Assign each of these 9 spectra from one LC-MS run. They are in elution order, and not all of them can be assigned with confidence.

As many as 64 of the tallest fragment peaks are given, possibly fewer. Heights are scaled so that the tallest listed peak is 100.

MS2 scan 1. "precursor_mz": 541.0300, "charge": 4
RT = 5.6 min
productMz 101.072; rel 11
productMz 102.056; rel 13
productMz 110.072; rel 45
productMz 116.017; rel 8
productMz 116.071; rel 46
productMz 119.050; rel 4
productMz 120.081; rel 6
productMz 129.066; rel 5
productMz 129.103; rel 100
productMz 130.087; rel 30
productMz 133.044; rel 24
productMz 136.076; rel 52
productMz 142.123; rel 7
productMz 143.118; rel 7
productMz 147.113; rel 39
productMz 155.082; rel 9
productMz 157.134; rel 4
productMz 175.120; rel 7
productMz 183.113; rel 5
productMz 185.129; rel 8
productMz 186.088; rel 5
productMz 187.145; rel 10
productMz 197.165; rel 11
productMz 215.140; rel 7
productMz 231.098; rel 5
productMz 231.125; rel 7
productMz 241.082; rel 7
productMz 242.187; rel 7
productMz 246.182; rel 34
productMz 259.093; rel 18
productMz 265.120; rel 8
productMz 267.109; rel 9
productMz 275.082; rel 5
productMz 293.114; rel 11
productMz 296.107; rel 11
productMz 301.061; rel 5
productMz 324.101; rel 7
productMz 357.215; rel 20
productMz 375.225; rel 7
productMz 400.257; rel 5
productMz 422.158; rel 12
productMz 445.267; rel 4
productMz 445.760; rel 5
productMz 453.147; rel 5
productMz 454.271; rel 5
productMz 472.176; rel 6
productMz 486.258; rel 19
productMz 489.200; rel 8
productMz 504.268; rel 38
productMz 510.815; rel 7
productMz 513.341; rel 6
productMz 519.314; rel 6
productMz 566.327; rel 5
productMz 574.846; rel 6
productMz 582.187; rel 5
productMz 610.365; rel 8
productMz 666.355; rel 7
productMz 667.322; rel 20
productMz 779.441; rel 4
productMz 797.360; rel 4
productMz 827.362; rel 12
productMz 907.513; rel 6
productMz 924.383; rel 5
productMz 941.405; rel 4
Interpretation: KLTGIKHELQANC[Carbamidomethyl]YEEVK selected as M+1
Posterior probability: 0.65
Other contenders: KLTGIKHELQAN[Deamidated]C[Carbamidomethyl]YEEVK 0.15; KLTGIKHELQ[Deamidated]ANC[Carbamidomethyl]YEEVK 0.05
From protein: Cofilin-1 (CFL1, P23528)
Fragment ions (first sequence): [(129.10, "y_1-H2O"), (136.08, "immonium Y"), (110.07, "immonium H"), (147.11, "y_1"), (504.27, "y_4"), (246.18, "y_2"), (130.09, "y_1-NH3"), (133.04, "immonium C(cam)"), (357.22, "y_3-H2O"), (486.26, "y_4-H2O"), (259.09, "internal-EE"), (102.06, "immonium E"), (827.36, "y_6"), (422.16, "internal-YEE"), (101.07, "immonium Q"), (296.11, "internal-C[Carbamidomethyl]Y-CO"), (293.11, "internal-YE"), (187.15, "internal-LT-CO"), (267.11, "internal-HE"), (265.12, "internal-YE-CO"), (610.37, "b_11²⁺"), (324.10, "internal-C[Carbamidomethyl]Y"), (510.82, "b_9²⁺"), (241.08, "internal-EE-H2O"), (215.14, "internal-LT"), (375.23, "y_3"), (242.19, "b_2"), (513.34, "b_5"), (574.85, "b_10²⁺"), (453.15, "internal-C[Carbamidomethyl]YE"), (400.26, "b_4"), (582.19, "internal-C[Carbamidomethyl]YEE"), (231.10, "internal-EE-CO"), (454.27, "b_8²⁺"), (186.09, "internal-AN"), (566.33, "b_10-NH3²⁺"), (924.38, "y_7-NH3"), (275.08, "internal-NC[Carbamidomethyl]"), (445.76, "b_8-NH3²⁺"), (941.41, "y_7"), (445.27, "b_8-H2O²⁺")]

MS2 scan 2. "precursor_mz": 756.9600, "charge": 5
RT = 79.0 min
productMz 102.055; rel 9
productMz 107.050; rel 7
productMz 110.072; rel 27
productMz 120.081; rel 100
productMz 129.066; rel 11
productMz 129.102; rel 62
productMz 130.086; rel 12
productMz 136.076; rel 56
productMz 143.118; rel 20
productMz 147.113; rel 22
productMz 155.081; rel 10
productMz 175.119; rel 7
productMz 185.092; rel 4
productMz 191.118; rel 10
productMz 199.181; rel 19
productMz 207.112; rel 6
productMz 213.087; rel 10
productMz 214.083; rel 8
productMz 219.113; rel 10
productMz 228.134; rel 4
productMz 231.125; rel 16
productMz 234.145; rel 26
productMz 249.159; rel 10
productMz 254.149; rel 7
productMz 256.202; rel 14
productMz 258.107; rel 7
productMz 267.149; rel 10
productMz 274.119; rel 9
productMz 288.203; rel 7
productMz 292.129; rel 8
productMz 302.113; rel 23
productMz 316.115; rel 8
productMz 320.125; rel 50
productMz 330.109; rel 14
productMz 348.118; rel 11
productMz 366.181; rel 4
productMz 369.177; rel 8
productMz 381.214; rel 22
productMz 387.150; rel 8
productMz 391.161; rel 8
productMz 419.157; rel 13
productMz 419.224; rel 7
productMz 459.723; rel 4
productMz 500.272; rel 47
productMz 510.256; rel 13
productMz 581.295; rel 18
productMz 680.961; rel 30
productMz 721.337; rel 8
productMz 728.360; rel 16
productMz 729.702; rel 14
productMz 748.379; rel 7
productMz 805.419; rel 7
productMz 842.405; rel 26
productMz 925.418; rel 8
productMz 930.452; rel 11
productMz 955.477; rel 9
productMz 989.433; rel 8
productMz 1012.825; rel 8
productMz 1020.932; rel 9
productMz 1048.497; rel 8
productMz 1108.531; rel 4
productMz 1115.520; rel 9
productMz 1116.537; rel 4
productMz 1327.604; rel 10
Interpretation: [Carbamyl]-M[Oxidation]SSYAFFVQTC[Carbamidomethyl]REEHKKKHPDSSVNFAEFSK
Posterior probability: 0.90
Modified residues: carbamylation on the N-terminus, oxidation on M1 and carbamidomethylation on C11
Precursor mass error: +4.6 ppm
From protein: High mobility group protein B2 (HMGB2, P26583)
Fragment ions: [(120.08, "immonium F"), (129.10, "y_1-H2O"), (136.08, "immonium Y"), (110.07, "immonium H"), (842.41, "y_7"), (234.15, "y_2"), (147.11, "y_1"), (381.21, "y_3"), (581.30, "y_5"), (728.36, "y_6"), (510.26, "y_4"), (130.09, "y_1-NH3"), (930.45, "y_23³⁺"), (102.06, "immonium E"), (214.08, "b_2-CH4SO"), (387.15, "internal-PDSS"), (366.18, "internal-AFF")]

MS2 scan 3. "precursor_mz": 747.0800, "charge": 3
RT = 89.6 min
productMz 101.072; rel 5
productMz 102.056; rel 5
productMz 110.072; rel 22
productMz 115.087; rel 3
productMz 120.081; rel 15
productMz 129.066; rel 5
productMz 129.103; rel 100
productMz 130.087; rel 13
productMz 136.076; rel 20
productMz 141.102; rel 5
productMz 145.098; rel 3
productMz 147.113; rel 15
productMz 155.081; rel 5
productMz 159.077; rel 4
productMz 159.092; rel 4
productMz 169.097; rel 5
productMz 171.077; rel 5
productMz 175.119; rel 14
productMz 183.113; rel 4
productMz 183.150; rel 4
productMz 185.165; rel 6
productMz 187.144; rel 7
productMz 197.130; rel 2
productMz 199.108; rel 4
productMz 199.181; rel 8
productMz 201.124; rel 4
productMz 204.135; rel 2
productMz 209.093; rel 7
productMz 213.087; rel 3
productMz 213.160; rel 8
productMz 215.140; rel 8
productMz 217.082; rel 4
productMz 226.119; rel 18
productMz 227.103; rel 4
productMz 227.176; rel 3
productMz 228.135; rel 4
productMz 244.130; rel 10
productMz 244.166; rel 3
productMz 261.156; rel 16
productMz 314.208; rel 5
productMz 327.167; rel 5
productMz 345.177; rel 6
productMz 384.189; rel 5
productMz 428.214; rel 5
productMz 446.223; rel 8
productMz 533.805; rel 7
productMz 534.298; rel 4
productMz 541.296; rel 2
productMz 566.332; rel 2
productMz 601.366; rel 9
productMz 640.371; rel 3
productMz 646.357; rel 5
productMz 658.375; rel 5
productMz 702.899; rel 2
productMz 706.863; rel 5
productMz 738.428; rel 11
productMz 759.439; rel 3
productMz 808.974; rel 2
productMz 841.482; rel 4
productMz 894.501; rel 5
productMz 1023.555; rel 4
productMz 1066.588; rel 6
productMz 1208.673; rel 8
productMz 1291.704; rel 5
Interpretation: TDKTLVLLM[Oxidation]GKEGVHGGLINK
Posterior probability: 0.90
Modified residues: oxidation on M9
Precursor mass error: -10.0 ppm
From protein: Profilin-1 (PFN1, P07737)
Fragment ions: [(129.10, "y_1-H2O"), (110.07, "immonium H"), (261.16, "y_2"), (147.11, "y_1"), (130.09, "y_1-NH3"), (738.43, "y_7"), (244.13, "y_2-NH3"), (601.37, "y_6"), (1208.67, "y_12"), (446.22, "b_4"), (345.18, "b_3"), (314.21, "internal-TLV"), (327.17, "b_3-H2O"), (102.06, "immonium E"), (658.38, "b_6"), (894.50, "y_9"), (428.21, "b_4-H2O"), (1291.70, "y_13-CH4SO"), (228.14, "internal-GGL"), (1023.56, "y_10"), (217.08, "b_2"), (640.37, "b_6-H2O"), (244.17, "y_4²⁺"), (541.30, "b_5-H2O")]

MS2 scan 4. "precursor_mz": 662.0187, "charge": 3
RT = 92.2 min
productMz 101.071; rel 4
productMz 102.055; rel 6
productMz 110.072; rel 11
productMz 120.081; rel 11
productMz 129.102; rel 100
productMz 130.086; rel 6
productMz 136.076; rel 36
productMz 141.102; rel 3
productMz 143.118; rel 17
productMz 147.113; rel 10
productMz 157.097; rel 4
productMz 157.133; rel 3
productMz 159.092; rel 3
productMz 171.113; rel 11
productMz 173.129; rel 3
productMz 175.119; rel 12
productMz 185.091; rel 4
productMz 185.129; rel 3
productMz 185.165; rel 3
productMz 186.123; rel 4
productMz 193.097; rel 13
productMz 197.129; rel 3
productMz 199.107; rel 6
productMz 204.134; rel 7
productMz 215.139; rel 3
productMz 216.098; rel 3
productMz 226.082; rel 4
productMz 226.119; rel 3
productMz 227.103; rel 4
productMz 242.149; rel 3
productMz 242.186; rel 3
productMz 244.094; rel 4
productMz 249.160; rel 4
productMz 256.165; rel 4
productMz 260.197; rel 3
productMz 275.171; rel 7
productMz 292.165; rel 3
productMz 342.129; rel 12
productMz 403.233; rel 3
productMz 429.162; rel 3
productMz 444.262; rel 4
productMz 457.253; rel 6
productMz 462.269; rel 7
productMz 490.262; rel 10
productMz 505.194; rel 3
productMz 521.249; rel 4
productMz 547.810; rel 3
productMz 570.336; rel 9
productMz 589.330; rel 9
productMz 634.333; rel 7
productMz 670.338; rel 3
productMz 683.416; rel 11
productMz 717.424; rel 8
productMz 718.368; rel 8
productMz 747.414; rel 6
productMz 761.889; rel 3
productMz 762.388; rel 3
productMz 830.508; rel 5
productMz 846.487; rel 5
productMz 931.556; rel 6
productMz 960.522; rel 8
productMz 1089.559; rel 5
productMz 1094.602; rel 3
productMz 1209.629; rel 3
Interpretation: GYKLSPEDYTLKVSQAGK
Posterior probability: 0.99
Modified residues: none
Precursor mass error: +1.5 ppm
From protein: Cathepsin D (CTSD, P07339)
Fragment ions: [(129.10, "y_1-H2O"), (136.08, "immonium Y"), (193.10, "a_2"), (342.13, "internal-PED"), (490.26, "y_5"), (147.11, "y_1"), (589.33, "y_6"), (718.37, "y_13²⁺"), (717.42, "y_7"), (462.27, "b_4"), (275.17, "y_3"), (204.13, "y_2"), (931.56, "y_9"), (102.06, "immonium E"), (130.09, "y_1-NH3"), (830.51, "y_8"), (186.12, "y_2-H2O"), (101.07, "immonium Q"), (444.26, "b_4-H2O"), (403.23, "y_4"), (429.16, "internal-SPED"), (762.39, "y_14²⁺+i"), (547.81, "y_10²⁺"), (761.89, "y_14²⁺"), (505.19, "internal-PEDY")]

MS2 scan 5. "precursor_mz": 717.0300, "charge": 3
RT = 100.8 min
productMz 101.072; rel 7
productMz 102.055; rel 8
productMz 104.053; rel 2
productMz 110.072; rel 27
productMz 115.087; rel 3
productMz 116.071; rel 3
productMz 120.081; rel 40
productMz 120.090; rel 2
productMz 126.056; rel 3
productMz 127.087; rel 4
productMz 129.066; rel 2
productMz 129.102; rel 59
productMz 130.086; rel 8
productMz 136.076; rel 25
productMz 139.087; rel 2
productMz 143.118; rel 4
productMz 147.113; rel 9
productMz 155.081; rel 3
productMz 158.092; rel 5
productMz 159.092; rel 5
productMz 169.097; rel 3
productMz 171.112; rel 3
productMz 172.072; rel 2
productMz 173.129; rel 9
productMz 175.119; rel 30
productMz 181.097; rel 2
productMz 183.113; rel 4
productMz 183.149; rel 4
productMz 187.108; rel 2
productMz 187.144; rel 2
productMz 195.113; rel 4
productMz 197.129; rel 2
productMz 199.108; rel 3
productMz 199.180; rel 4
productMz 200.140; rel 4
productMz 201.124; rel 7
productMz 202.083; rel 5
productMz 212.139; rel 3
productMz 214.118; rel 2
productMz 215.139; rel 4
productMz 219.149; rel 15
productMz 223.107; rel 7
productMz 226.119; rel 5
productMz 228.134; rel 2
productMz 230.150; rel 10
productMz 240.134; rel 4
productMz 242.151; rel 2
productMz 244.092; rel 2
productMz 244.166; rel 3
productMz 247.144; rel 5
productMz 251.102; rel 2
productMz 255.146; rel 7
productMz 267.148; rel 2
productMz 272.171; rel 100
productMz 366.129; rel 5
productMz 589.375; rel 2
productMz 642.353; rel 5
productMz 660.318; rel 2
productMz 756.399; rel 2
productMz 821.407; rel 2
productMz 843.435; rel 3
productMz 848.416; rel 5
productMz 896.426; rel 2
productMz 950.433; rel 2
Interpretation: FVTKINMN[Deamidated]GVNSSNGVVDPR
Posterior probability: 0.65
Other contenders: FVTKIN[Deamidated]MNGVNSSNGVVDPR 0.10; FVTKINMNGVN[Deamidated]SSNGVVDPR 0.10
From protein: Ubiquitin-conjugating enzyme E2 variant 1 (UBE2V1, Q13404)
Fragment ions (first sequence): [(272.17, "y_2"), (120.08, "immonium F"), (175.12, "y_1"), (219.15, "a_2"), (230.15, "internal-TK"), (173.13, "internal-VT-CO"), (255.15, "y_2-NH3"), (201.12, "internal-VT"), (158.09, "y_1-NH3"), (642.35, "y_6"), (247.14, "b_2"), (202.08, "internal-NS"), (200.14, "internal-IN-CO"), (183.11, "internal-VT-H2O"), (212.14, "internal-TK-H2O"), (843.44, "y_8"), (104.05, "immonium M"), (228.13, "internal-IN"), (172.07, "internal-NG"), (214.12, "internal-VN"), (589.38, "b_5"), (756.40, "y_7")]

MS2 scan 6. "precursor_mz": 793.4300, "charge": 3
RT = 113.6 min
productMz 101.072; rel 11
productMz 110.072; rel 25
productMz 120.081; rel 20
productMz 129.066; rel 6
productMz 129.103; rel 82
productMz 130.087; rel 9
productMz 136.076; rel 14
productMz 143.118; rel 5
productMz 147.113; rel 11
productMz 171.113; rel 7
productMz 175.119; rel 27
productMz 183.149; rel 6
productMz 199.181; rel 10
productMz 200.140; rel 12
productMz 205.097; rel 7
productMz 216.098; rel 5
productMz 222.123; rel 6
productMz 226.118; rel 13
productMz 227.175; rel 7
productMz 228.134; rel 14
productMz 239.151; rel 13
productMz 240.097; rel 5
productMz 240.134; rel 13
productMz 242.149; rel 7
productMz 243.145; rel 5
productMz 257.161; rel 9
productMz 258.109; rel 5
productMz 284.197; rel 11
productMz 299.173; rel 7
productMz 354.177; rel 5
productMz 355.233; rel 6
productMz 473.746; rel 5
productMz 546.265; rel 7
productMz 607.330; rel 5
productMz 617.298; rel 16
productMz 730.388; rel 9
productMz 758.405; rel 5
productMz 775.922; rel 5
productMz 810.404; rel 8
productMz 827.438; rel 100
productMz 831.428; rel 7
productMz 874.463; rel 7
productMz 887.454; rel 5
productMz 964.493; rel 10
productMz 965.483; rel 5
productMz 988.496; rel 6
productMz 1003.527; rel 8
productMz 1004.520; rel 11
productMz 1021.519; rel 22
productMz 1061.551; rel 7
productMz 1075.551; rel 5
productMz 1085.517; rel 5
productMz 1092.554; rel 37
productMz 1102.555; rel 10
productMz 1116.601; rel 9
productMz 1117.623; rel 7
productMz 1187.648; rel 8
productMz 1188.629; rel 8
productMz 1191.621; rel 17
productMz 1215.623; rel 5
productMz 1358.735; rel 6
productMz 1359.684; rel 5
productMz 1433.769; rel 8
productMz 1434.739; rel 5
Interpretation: KQGLEQFINKVAGHPLAQNER selected as M+1
Posterior probability: 0.90
Modified residues: none
From protein: Sorting nexin-3 (SNX3, O60493)
Fragment ions: [(827.44, "y_7"), (1092.55, "y_10"), (175.12, "y_1"), (110.07, "immonium H"), (1021.52, "y_9"), (120.08, "b_2-H2O²⁺"), (1191.62, "y_11"), (617.30, "y_5"), (228.13, "internal-IN"), (240.13, "b_2-NH3"), (239.15, "b_2-H2O"), (200.14, "internal-IN-CO"), (101.07, "immonium Q"), (964.49, "y_8"), (1116.60, "y_20-NH3²⁺"), (730.39, "y_6"), (257.16, "b_2"), (810.40, "y_7-NH3"), (1433.77, "y_13"), (299.17, "internal-QGL"), (171.11, "internal-GL"), (831.43, "b_7"), (546.27, "y_4"), (129.07, "internal-AG"), (258.11, "internal-EQ"), (243.15, "internal-NK"), (143.12, "internal-GL-CO"), (775.92, "b_14²⁺"), (240.10, "internal-EQ-H2O"), (473.75, "y_8-H2O²⁺")]

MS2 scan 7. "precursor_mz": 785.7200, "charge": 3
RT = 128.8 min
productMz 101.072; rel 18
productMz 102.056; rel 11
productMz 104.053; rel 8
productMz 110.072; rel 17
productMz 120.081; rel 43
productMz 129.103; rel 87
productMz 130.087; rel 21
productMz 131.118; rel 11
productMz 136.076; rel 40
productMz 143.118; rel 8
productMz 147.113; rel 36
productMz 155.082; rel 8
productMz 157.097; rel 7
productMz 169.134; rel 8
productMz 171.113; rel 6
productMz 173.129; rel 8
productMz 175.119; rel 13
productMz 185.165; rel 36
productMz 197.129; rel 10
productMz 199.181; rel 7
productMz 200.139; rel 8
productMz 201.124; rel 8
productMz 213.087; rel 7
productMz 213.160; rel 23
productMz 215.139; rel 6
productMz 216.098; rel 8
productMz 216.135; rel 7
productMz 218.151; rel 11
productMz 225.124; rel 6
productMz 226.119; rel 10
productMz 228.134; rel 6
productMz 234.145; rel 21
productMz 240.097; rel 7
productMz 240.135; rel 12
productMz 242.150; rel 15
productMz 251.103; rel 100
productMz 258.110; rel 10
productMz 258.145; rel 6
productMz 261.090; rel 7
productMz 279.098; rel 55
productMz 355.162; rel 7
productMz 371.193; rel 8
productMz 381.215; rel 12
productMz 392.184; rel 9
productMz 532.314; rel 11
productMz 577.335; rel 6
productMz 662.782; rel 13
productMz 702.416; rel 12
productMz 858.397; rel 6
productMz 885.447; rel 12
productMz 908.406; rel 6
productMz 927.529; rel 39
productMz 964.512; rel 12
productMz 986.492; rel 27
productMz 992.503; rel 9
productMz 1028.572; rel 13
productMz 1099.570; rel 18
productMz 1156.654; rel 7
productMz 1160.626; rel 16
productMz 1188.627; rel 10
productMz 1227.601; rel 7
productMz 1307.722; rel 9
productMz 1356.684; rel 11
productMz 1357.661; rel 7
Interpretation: DYIQSTMETEKTPQGLSNLAK selected as M+1
Posterior probability: 0.60
Other contenders: DYIQ[Deamidated]STMETEKTPQGLSNLAK 0.30
From protein: EKC/KEOPS complex subunit TP53RK (TP53RK, Q96S44)
Fragment ions (first sequence): [(251.10, "a_2"), (129.10, "y_1-H2O"), (279.10, "b_2"), (136.08, "immonium Y"), (927.53, "y_9"), (147.11, "y_1"), (130.09, "y_1-NH3"), (101.07, "immonium Q"), (1028.57, "y_10"), (702.42, "y_7"), (532.31, "y_5"), (218.15, "y_2"), (102.06, "immonium E"), (392.18, "b_3"), (201.12, "y_2-NH3"), (200.14, "y_2-H2O"), (104.05, "immonium M"), (261.09, "b_2-H2O"), (258.15, "y_5-NH3²⁺")]

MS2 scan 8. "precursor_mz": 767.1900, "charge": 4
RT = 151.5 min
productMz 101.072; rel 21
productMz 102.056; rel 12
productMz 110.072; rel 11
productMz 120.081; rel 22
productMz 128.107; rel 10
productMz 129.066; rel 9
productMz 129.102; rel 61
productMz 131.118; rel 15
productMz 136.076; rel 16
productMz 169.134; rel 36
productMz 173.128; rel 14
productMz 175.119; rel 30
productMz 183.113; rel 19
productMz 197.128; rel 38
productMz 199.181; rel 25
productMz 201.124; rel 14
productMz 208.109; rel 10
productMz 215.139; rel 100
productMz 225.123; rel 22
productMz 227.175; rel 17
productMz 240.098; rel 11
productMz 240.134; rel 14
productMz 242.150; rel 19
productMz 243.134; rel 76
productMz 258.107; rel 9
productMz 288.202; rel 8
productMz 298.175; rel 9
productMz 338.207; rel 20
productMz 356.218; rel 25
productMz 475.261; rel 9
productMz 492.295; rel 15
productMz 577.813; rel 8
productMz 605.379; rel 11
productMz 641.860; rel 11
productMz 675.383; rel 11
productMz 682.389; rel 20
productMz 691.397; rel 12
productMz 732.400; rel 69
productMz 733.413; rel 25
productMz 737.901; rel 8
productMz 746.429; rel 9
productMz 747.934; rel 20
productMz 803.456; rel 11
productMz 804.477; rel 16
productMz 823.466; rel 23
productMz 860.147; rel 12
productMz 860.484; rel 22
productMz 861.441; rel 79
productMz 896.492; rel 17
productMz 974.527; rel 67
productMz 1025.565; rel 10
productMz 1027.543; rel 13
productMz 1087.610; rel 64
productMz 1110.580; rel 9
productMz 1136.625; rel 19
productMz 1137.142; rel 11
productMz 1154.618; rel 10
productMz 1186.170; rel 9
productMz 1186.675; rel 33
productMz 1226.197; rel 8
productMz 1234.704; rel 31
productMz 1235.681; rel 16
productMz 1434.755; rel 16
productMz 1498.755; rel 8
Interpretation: ELLLQPVTISRNEKEKVLIEGSINSVR selected as M+1
Posterior probability: 0.90
Modified residues: none
From protein: Actin-related protein 2/3 complex subunit 4 (ARPC4, P59998)
Fragment ions: [(215.14, "a_2"), (861.44, "y_8"), (243.13, "b_2"), (732.40, "y_7"), (974.53, "y_9"), (1087.61, "y_10"), (197.13, "internal-PV"), (169.13, "internal-PV-CO"), (1186.68, "y_11"), (1234.70, "y_22²⁺"), (175.12, "y_1"), (199.18, "internal-LL-CO"), (356.22, "b_3"), (823.47, "y_22³⁺"), (225.12, "b_2-H2O"), (101.07, "immonium Q"), (338.21, "b_3-H2O"), (1136.63, "y_20²⁺"), (183.11, "internal-VT-H2O"), (242.15, "internal-LQ"), (227.18, "internal-LL"), (173.13, "internal-VT-CO"), (201.12, "internal-VT"), (102.06, "a_1"), (675.38, "y_6"), (298.18, "internal-PVT"), (1186.17, "y_21²⁺"), (475.26, "y_4")]

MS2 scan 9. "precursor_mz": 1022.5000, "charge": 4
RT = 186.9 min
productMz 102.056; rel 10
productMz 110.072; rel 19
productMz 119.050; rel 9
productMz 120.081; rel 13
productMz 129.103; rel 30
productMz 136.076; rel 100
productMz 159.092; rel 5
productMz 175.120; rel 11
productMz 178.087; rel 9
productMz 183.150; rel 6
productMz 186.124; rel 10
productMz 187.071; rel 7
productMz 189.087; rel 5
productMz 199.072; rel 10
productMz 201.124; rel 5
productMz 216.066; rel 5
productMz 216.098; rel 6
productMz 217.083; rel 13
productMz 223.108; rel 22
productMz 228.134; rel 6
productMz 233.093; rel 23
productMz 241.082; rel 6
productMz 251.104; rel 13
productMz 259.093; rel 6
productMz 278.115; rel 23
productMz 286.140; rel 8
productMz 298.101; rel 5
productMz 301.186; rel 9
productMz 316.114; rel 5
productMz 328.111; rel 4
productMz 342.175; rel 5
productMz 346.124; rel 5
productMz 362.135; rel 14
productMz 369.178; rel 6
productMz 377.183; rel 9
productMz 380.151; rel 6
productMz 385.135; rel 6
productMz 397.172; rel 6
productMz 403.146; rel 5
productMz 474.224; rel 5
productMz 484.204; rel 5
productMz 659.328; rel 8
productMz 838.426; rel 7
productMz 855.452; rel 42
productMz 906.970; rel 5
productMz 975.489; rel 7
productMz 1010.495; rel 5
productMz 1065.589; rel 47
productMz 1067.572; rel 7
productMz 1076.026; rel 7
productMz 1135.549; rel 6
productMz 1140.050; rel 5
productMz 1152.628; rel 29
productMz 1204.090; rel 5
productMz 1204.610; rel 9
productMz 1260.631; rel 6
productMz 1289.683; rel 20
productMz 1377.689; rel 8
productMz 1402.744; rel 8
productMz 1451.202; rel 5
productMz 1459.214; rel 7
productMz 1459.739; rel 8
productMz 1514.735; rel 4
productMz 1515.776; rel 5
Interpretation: YSEEGVYNVQYSFIKEAEHHC[Carbamidomethyl]LLHSPIPVNC[Carbamidomethyl]PIR selected as M+1
Posterior probability: 0.90
Modified residues: carbamidomethylation on C21 and carbamidomethylation on C31
From protein: Palmitoyl-protein thioesterase ABHD10, mitochondrial (ABHD10, Q9NUJ1)
Fragment ions: [(136.08, "immonium Y"), (1065.59, "y_9"), (855.45, "y_7"), (1152.63, "y_10"), (233.09, "b_2-H2O"), (278.12, "internal-YN"), (223.11, "a_2"), (1289.68, "y_11"), (110.07, "immonium H"), (362.14, "b_3-H2O"), (120.08, "immonium F"), (251.10, "b_2"), (217.08, "internal-SE"), (175.12, "y_1"), (102.06, "immonium E"), (199.07, "internal-SE-H2O"), (377.18, "internal-VYN"), (286.14, "internal-EGV"), (1377.69, "y_23²⁺"), (1402.74, "y_12"), (659.33, "y_5"), (187.07, "internal-EG"), (1459.21, "y_24²⁺"), (838.43, "y_14²⁺"), (975.49, "y_16²⁺"), (228.13, "internal-VQ"), (380.15, "b_3"), (241.08, "internal-EE-H2O"), (259.09, "internal-EE"), (1260.63, "y_21²⁺"), (1204.09, "y_20²⁺"), (298.10, "internal-EEG-H2O"), (906.97, "y_15²⁺"), (316.11, "internal-EEG"), (346.12, "internal-SEE"), (189.09, "internal-SE-CO"), (1140.05, "y_19²⁺"), (342.18, "internal-NVQ"), (403.15, "internal-SEEG"), (328.11, "internal-SEE-H2O"), (1514.74, "y_25-NH3²⁺")]

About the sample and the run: Species of origin: Homo sapiens. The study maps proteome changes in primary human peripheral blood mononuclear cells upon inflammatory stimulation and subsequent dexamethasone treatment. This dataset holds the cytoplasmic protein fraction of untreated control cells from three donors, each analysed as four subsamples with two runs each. Sample details: material: peripheral blood mononuclear cells; treatment: untreated control; extract: cytoplasmic proteins; method: LC-MS/MS, Q Exactive. Digestion was done with trypsin. The experiment used HCD for fragmentation.